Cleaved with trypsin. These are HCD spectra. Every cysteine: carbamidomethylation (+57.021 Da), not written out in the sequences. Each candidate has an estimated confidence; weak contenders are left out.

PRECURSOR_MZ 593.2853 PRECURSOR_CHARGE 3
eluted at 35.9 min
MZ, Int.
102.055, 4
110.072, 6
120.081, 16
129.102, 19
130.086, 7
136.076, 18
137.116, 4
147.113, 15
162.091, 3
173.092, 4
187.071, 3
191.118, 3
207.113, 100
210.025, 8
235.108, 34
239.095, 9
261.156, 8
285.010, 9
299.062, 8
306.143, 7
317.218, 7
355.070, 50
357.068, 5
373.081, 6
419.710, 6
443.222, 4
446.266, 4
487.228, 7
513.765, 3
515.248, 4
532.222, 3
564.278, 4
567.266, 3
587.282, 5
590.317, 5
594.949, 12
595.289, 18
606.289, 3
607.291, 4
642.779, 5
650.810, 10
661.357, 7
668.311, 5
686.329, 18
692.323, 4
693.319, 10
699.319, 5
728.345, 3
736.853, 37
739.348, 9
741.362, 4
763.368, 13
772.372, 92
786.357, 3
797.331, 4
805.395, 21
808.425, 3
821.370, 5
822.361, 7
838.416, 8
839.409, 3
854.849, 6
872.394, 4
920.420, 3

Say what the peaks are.
E immonium 102.055
H immonium 110.072
F immonium 120.081
y1-H2O 129.102
y1-NH3 130.086
y1 147.113
AT internal 173.092
EG internal 187.071
a2 207.113
b2 235.108
b3 306.143
y3 317.218
y4 446.266
b9²⁺ 487.228
y14³⁺ 515.248
precursor-H2O³⁺ 587.282
y10²⁺ 607.291
y11²⁺ 650.810
y12²⁺ 686.329
y13-NH3²⁺ 728.345
y13²⁺ 736.853
y14-H2O²⁺ 763.368
y14²⁺ 772.372
y7 805.395
y8 920.420

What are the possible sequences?
SFATASHRN[Deamidated]TEEEGLK
Posterior probability: 99%
Runners-up: n/a